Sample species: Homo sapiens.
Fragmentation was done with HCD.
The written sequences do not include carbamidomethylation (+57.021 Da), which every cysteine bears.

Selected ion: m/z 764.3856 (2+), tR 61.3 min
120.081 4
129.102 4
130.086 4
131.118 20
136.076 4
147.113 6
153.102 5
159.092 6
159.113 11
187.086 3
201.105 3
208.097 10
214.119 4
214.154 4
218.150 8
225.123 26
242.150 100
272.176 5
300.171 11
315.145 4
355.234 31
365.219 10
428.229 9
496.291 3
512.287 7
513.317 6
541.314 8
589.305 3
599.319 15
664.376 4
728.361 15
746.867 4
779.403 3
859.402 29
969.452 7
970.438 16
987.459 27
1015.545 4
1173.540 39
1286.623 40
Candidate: LQLWQMESFFAK
Confidence: 0.99
Modifications: none
Theoretical neutral mass: 1526.7592 Da
Cleavages seen: 10 of 11
Protein match: Glutamyl aminopeptidase (ENPEP, Q07075)
Peaks accounted for: 242.150 b2+; 1286.623 y10+; 1173.540 y9+; 355.234 b3+; 859.402 y7+; 987.459 y8+; 225.123 b2-NH3+; 970.438 y8-NH3+; 599.319 y5+; 728.361 y6+; 300.171 internal-LW; 365.219 y3+; 428.229 internal-QLW; 541.314 b4+; 218.150 y2+; 969.452 y8-H2O+; 512.287 y4+; 159.092 W immonium; 147.113 y1+; 513.317 a4+; 272.176 internal-LW-CO; 315.145 internal-WQ; 120.081 F immonium; 214.154 a2+; 130.086 y1-NH3+; 129.102 y1-H2O+